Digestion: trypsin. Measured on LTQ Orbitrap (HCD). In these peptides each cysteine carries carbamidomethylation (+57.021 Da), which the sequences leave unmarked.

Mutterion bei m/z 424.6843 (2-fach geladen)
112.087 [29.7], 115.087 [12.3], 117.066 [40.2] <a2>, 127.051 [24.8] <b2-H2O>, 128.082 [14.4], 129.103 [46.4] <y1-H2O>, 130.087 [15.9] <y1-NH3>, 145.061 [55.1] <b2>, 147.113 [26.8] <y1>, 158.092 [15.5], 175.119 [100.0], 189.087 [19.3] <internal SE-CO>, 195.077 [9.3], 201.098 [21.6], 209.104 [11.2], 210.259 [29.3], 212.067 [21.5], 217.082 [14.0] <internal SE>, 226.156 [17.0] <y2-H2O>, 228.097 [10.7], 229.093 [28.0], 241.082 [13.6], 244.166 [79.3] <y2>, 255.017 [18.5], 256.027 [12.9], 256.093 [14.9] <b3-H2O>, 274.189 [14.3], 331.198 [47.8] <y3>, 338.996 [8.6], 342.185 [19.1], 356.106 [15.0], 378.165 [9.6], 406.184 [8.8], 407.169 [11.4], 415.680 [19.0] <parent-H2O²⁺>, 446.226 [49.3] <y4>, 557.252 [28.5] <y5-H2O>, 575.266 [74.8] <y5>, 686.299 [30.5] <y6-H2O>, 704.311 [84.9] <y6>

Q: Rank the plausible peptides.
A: GSEEDSPK, 99%

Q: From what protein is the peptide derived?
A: 17S U2 SnRNP complex component HTATSF1 (HTATSF1, O43719), residues 493 to 500.

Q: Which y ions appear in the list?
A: y1, y2, y3, y4, y5 and y6.

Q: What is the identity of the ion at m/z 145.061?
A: m/z 145.061 is due to b2, that is, the first 2 residues (GS), charge 1+.